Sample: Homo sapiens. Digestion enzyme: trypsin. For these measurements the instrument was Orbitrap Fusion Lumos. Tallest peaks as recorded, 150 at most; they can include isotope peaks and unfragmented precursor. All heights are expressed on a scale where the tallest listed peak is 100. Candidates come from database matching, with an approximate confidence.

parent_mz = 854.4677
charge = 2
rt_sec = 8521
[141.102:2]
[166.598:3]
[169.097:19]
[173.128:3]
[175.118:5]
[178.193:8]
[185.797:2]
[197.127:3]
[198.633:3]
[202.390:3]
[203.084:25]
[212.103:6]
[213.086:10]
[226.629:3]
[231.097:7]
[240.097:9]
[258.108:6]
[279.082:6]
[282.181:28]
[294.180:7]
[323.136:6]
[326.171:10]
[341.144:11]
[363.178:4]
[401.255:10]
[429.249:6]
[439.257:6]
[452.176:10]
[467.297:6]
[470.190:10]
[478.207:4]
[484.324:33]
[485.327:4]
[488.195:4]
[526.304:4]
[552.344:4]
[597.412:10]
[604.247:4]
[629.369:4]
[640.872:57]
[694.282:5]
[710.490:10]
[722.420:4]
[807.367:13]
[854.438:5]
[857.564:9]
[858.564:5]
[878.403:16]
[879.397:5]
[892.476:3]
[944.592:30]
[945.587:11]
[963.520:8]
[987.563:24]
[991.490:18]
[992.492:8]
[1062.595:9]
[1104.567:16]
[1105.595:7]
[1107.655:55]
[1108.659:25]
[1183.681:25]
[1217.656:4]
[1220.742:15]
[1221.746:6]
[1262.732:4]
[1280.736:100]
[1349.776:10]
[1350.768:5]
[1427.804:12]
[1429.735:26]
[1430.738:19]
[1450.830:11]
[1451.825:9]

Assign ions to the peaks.
y1 +R	175.118
y4 +PLV	484.324
y5 +I	597.412
y6 +L	710.490
y7 +F	857.564
y8 +S	944.592
y9 +Y	1107.655
y10 +I	1220.742
y11 +E	1349.776
y12 +T	1450.830
b2 +EQ	258.108
b4 +TE	488.195
y4-NH3	467.297
b2-H2O	240.097
b3-H2O	341.144
b4-H2O	470.190
y4 13C	485.327
y7 13C	858.564
y9 13C	1108.659
y10 13C	1221.746
y11 13C	1350.768
y12 13C	1451.825

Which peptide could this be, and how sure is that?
{"EQTEIYSFLIPLVR": "confident, 99%"}

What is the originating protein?
Neurobeachin-like protein 1 (NBEAL1, Q6ZS30), residues 1628 to 1641.

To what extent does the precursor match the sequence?
The m/z should be 854.4694 in theory, so the error is -2.0 ppm.

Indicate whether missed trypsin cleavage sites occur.
It has none.

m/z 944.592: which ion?
The peak at m/z 944.592 is y8: the last 8 residues (SFLIPLVR), charge 1+.